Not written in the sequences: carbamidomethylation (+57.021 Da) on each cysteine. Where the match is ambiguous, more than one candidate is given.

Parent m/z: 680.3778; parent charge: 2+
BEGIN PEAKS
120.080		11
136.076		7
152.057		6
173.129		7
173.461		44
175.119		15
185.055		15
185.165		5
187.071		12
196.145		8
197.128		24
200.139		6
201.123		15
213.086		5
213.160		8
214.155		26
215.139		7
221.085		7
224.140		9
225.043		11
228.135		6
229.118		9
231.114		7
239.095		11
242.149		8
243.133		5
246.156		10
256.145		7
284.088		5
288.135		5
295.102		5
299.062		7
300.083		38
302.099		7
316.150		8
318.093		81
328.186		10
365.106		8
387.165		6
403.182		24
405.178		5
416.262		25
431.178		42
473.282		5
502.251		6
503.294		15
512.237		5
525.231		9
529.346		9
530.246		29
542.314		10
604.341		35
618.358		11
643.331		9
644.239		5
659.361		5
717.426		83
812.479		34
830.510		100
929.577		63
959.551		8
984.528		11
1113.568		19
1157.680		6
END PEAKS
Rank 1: DSN(deam)IVIITSGIAR
Est. probability: 0.99
Modified residues: deamidation on N3
Formula: C58H102N16O21
Bond coverage: 10 of 12
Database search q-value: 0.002
Precursor neutral mass: 1358.741 Da
Annotation: 175.119 y1, 185.055 b2-18, 185.165 IV-28 internal, 197.128 IT-18 internal, 201.123 N(deam)I-28 internal, 213.160 IV internal, 215.139 IT internal, 229.118 N(deam)I internal, 242.149 GIA internal, 246.156 y2, 300.083 b3-18, 316.150 SN(deam)I internal, 318.093 b3, 328.186 N(deam)IV internal, 403.182 a4, 416.262 y4, 431.178 b4, 502.251 a5, 503.294 y5, 512.237 b5-18, 530.246 b5, 604.341 y6, 643.331 b6, 717.426 y7, 830.510 y8, 929.577 y9, 1157.680 y11

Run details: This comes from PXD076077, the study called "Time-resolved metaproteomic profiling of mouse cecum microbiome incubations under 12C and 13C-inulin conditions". Mouse cecal microbial communities were incubated anaerobically in diluted medium with inulin, either unlabeled or uniformly 13C-labeled, to trace substrate assimilation into proteins by proteomic stable isotope probing. Samples were taken over a 24-hour time course (0–24 h) with biological replicates and analysed by label-free metaproteomics. The peptides come from proteins digested with trypsin. Fragment spectra were generated by HCD and measured on Orbitrap Fusion.